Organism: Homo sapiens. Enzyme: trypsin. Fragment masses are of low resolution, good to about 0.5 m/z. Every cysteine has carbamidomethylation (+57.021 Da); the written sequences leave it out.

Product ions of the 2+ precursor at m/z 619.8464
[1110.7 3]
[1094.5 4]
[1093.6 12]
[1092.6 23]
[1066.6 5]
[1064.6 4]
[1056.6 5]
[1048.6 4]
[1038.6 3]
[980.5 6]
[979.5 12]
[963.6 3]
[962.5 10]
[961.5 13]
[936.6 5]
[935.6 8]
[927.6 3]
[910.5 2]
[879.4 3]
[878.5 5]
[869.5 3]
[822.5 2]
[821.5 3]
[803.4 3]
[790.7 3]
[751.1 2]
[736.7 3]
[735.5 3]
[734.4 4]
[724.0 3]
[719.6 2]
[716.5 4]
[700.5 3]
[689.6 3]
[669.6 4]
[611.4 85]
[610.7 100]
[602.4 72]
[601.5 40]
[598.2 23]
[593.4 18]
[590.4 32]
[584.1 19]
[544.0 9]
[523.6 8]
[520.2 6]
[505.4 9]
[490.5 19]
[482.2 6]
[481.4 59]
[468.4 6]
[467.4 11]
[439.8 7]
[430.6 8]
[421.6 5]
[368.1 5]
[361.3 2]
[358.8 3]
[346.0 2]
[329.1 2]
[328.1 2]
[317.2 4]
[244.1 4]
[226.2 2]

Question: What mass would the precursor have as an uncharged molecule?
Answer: Evaluating 2 × (m/z − 1.00728) gives 1237.678 Da.

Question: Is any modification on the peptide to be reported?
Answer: Affirmative: an acetaldehyde adduct on the N-terminus.

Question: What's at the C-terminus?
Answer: K (lysine).

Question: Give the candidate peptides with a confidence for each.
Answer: [+26.0157]-REHALTSGTIK - fairly high, 85%

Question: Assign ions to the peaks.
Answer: y3 361.3, y5 505.4, y9 927.6, y10 1056.6, b4 520.2, b6 734.4, b7 821.5, b8 878.5, b9 979.5, b9(2+) 490.5, b10 1092.6, y9-NH3 910.5, y10-H2O 1038.6, b6-H2O 716.5, b7-H2O 803.4, b9-H2O 961.5, precursor-H2O(2+) 610.7, b7 M+1 822.5, b8 M+1 879.4, b9 M+1 980.5, b10 M+1 1093.6

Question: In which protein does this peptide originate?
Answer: Elongin-C (ELOC, Q15369), residues 33 to 43.

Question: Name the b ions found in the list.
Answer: b4, b6, b7, b8, b9 and b10.

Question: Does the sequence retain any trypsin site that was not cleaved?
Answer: n = 1; after R1.

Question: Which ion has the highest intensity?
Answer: What appears at m/z 610.7 is precursor-H2O(2+), namely the whole peptide after loss of water.